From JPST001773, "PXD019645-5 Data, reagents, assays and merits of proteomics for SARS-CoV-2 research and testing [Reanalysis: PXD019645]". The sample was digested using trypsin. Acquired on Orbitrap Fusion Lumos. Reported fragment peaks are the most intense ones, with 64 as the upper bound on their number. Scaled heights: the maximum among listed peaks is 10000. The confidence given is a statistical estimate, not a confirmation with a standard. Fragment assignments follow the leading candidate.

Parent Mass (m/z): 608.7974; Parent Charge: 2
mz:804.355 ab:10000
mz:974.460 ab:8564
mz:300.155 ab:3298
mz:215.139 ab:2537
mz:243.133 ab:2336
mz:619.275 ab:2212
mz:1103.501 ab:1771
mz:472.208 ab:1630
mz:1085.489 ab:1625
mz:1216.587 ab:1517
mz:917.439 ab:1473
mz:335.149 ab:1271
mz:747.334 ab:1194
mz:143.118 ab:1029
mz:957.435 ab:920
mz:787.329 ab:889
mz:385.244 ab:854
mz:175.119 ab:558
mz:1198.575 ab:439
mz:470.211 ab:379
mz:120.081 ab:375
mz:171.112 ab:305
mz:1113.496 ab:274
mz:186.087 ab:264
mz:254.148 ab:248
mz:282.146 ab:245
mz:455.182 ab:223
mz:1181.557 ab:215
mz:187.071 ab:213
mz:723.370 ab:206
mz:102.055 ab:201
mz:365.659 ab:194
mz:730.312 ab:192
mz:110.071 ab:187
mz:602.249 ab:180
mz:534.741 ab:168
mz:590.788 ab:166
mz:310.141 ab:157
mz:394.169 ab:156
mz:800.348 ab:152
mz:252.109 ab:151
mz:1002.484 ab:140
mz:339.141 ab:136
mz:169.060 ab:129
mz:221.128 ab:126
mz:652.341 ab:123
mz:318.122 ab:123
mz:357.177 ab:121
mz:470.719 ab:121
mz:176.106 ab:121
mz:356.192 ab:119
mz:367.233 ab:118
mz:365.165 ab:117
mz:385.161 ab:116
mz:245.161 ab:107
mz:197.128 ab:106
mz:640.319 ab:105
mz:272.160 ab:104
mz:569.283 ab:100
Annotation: 175.119 [y1 +R]; 335.149 [y2 +C(cam)]; 472.208 [y3 +H]; 619.275 [y4 +F]; 747.334 [y5 +Q]; 804.355 [y6 +G]; 917.439 [y7 +I]; 974.460 [y8 +G]; 1103.501 [y9 +E]; 243.133 [b2 +LE]; 300.155 [b3 +G]; 318.122 [y2-NH3]; 455.182 [y3-NH3]; 602.249 [y4-NH3]; 730.312 [y5-NH3]; 365.659 [y5-NH3²⁺]; 787.329 [y6-NH3]; 394.169 [y6-NH3²⁺]; 957.435 [y8-NH3]; 1085.489 [y9-H2O]; 282.146 [b3-H2O]; 215.139 [a2]; 272.160 [a3]; 1216.587 [precursor]; 143.118 [internal GI-CO]; 169.060 [internal EG-H2O]; 171.112 [internal GI]; 186.087 [internal GQ]; 187.071 [internal EG]; 356.192 [internal GIGQ]; 357.177 [internal EGIG]; 470.211 [internal GQFH]; 102.055 [imm. E]; 110.071 [imm. H]; 120.081 [imm. F]
Candidate: LEGIGQFHC(cam)R
Match confidence: 99%
Mods: carbamidomethylation on C9
Calculated mass: 1215.5819 Da
Error: -1.3 ppm
Residues whose order the peaks leave open: none